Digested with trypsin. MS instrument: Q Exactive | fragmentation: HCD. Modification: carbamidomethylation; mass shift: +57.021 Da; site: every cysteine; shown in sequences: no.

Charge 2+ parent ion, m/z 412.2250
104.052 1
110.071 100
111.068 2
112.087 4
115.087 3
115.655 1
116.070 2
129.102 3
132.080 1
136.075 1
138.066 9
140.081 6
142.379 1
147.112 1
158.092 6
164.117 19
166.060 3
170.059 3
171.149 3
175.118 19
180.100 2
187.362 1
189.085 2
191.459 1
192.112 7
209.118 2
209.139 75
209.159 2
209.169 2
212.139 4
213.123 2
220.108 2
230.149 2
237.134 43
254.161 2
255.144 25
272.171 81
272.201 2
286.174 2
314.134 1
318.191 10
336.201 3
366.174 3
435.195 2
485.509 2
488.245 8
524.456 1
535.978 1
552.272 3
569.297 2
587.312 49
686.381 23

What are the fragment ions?
  175.118 y1
  272.171 y2
  488.245 y4
  587.312 y5
  686.381 y6
  237.134 b2
  336.201 b3
  552.272 b5
  158.092 y1-NH3
  254.161 y2-H2O
  255.144 y2-NH3
  569.297 y5-H2O
  318.191 b3-H2O
  209.139 a2
  286.174 VVS internal
  314.134 SEP internal
  110.071 imm(H)
  112.087 imm(R-NH3)

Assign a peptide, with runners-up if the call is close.
HVVSEPR (0.98)

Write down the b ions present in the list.
b2, b3 and b5.

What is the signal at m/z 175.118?
m/z 175.118 is due to y1, that is, the last residue (R), charge 1+.